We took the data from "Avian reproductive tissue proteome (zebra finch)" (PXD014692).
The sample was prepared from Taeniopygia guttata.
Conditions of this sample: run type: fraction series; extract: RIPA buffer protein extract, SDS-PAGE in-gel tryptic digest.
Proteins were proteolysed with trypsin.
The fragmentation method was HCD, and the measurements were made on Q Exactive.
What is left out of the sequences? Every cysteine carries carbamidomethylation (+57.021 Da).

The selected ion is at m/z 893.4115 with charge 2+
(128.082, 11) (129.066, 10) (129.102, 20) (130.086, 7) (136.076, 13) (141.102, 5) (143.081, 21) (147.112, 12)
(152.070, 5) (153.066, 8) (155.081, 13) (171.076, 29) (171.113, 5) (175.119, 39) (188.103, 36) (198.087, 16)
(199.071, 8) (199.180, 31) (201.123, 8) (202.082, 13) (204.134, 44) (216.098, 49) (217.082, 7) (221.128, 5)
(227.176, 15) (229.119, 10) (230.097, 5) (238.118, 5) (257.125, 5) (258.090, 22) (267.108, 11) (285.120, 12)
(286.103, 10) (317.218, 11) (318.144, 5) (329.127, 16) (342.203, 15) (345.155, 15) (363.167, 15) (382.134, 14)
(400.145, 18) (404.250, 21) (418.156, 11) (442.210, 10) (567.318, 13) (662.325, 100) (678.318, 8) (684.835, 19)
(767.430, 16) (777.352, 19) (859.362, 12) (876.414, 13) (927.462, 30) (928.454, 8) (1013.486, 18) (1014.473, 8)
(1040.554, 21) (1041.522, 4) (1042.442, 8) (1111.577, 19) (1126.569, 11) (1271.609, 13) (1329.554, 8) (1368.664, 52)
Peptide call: GGSTDPCALCSLYSIGK, 99%
Elemental formula: C74H120N20O27S2
Calculated monoisotopic mass: 1784.8073 Da
Cleavages seen: 12 of 16
Measured neutral mass: 1784.808 Da
Ion assignments:
129.102 → y1-H2O
130.086 → y1-NH3
136.076 → imm. Y
147.112 → y1
202.082 → b3
204.134 → y2
285.120 → b4-H2O
317.218 → y3
329.127 → int. PCA
400.145 → b5-H2O
404.250 → y4
418.156 → b5
442.210 → int. PCAL
567.318 → y5
684.835 → y12++
767.430 → y7
859.362 → b9
927.462 → y8
1040.554 → y9
1111.577 → y10
1271.609 → y11
1368.664 → y12